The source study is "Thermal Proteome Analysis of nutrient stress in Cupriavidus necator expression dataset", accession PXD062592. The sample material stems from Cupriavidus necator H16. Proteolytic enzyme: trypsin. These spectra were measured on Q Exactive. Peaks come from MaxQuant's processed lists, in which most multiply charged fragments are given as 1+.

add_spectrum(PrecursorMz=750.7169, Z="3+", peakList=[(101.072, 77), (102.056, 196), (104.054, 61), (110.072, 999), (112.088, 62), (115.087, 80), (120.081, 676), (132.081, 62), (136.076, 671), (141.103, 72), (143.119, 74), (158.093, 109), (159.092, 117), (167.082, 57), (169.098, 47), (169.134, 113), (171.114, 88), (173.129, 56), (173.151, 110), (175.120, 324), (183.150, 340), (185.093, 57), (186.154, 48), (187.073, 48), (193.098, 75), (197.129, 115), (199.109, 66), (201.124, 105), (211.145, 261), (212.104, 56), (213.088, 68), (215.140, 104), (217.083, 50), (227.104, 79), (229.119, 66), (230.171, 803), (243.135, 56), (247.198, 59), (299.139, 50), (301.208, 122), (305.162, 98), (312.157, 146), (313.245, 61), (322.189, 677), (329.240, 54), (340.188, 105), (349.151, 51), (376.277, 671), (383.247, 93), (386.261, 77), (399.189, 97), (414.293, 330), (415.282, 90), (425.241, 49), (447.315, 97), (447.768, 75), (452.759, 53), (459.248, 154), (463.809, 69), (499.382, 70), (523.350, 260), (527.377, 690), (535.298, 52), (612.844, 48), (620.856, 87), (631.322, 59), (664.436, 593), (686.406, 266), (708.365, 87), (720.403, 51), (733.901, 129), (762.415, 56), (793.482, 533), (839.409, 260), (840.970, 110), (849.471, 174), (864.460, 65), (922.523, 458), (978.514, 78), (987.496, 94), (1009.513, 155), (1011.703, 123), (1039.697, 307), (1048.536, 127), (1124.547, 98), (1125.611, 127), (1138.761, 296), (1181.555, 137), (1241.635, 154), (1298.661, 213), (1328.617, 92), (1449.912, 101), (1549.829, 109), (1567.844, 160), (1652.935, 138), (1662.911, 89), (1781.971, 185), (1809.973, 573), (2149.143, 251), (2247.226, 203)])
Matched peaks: 175.12 -> y1, 322.19 -> y2, 708.37 -> y6, 839.41 -> y7, 1009.51 -> y9, 1124.55 -> y10, 1181.56 -> y11, 1328.62 -> y12, 301.21 -> b1, 414.29 -> b2, 527.38 -> b3, 664.44 -> b4, 793.48 -> b5, 922.52 -> b6, 535.30 -> b7^2+, 1241.64 -> b9, 1298.66 -> b10, 158.09 -> y1-NH3, 305.16 -> y2-NH3, 452.76 -> b6-H2O^2+, 499.38 -> a3, 143.12 -> int(GI-CO), 171.11 -> int(GI), 201.12 -> int(ID-CO), 229.12 -> int(ID), 102.06 -> Imm-E, 104.05 -> Imm-M, 110.07 -> Imm-H, 112.09 -> Imm-R-NH3, 120.08 -> Imm-F, 230.17 -> intact tag
Interpretation: [TMT6plex]-ALIHEEFGDGIMSAIDFR (confident)
Mods: a TMT 6/10/11-plex tag on the N-terminus
Monoisotopic mass: 2249.1353 Da
Error: -2.9 ppm
Intensity explained: 48%
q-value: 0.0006
Measured neutral mass: 2249.129 Da